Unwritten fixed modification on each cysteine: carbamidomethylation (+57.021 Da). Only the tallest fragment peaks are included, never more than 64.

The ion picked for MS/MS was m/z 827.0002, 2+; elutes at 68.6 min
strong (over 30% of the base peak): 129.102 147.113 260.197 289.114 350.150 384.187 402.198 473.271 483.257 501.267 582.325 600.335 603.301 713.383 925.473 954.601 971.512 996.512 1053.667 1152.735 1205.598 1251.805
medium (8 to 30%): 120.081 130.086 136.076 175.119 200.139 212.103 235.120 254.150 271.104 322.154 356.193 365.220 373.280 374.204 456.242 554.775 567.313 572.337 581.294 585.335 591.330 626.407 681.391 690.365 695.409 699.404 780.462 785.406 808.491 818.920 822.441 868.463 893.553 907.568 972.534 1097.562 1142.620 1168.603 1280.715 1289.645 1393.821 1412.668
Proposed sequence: SGGSLVVVKPGEAVLIK (0.99)
Formula: C75H133N19O22; Calculated mass: 1651.9873 Da; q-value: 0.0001
Fragment matches: 129.102 (y1-H2O), 130.086 (y1-NH3), 147.113 (y1), 260.197 (y2), 271.104 (b4-H2O), 289.114 (b4), 373.280 (y3), 374.204 (a5), 384.187 (b5-H2O), 402.198 (b5), 473.271 (a6), 483.257 (b6-H2O), 501.267 (b6), 567.313 (internal-PGEAVL), 572.337 (a7), 582.325 (b7-H2O), 591.330 (b13²⁺), 600.335 (b7), 626.407 (y12²⁺), 681.391 (b8-H2O), 699.404 (b8), 808.491 (y8-H2O), 954.601 (y9), 1053.667 (y10), 1152.735 (y11), 1251.805 (y12), 1280.715 (b14)

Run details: Source species: Methylocystis hydrogenophila. Sample details: strain: SC2; material: cells. The protease here was trypsin. Spectra from Q Exactive.